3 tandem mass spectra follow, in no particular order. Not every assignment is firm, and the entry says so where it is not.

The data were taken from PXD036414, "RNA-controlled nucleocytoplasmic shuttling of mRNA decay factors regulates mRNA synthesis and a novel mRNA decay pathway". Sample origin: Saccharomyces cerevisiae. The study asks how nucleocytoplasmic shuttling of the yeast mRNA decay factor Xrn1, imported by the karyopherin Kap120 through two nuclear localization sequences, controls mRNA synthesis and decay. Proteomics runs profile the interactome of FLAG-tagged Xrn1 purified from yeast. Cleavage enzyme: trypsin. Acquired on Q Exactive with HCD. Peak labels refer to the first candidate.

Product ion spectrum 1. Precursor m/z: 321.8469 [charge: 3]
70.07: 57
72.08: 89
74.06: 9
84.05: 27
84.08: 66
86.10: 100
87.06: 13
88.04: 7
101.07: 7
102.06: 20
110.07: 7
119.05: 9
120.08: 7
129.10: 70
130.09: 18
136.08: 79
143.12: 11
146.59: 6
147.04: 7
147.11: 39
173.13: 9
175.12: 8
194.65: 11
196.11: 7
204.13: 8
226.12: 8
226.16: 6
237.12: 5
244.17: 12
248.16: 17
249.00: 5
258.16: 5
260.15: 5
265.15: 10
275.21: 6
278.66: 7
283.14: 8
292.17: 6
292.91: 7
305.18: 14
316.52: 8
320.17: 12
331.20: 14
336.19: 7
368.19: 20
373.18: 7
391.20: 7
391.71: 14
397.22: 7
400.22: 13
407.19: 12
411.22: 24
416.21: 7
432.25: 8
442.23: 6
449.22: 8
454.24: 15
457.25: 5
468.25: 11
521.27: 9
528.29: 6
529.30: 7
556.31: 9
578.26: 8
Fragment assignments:
- 147.11: y1
- 74.06: y1++
- 248.16: y2
- 411.22: y3
- 397.22: b3
- 454.24: b4
- 129.10: y1-H2O
- 130.09: y1-NH3
- 283.14: b2-NH3
- 87.06: a1
- 70.07: imm P
- 72.08: imm V
- 84.08: imm K-NH3
- 136.08: imm Y
Possible identities:
1) NK(cam)PGVYTK [tentative, 50%]
2) (cam)-NKPGVYTK [doubtful, 20%]

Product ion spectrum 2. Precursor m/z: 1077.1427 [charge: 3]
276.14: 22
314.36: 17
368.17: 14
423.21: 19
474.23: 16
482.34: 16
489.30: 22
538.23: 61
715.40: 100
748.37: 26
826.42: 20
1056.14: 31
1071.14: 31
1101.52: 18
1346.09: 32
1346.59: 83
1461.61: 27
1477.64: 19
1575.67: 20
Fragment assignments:
- 489.30: y4
- 715.40: y6
- 1575.67: y13
- 1346.09: y23++
- 276.14: b2
- 423.21: b3
- 538.23: b4
- 748.37: b6
- 826.42: y7-NH3
- 474.23: b4-CH4SO
- 1071.14: parent-NH3+++
- 1346.59: y23++ isotope
Possible identities:
1) M(ox)KFDPINFATVDEEDDEDEEQPEDVKK isolated at M+1 [leaning, 75%]
2) M(ox)KFDPIN(deam)FATVDEEDDEDEEQPEDVKK [doubtful, 10%]

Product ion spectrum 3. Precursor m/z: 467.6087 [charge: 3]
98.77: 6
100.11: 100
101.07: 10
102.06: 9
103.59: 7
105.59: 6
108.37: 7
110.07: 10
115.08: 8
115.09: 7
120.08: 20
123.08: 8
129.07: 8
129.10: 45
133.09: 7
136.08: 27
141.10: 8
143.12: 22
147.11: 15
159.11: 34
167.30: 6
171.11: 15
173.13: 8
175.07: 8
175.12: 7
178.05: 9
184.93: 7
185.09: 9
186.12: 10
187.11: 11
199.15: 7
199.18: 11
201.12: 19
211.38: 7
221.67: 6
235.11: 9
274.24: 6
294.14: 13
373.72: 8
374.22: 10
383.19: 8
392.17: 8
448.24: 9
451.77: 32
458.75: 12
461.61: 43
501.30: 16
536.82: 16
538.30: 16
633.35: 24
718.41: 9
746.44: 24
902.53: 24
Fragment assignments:
- 147.11: y1
- 448.24: y4
- 633.35: y5
- 746.44: y6
- 373.72: y6++
- 902.53: y8
- 451.77: y8++
- 501.30: y9++
- 536.82: y10++
- 129.10: y1-H2O
- 383.19: b4-NH3
- 538.30: b6-H2O
- 101.07: a1
- 461.61: parent-H2O+++
Possible identities:
1) QTVAVGVIK(cam)SVDK [leaning, 75%]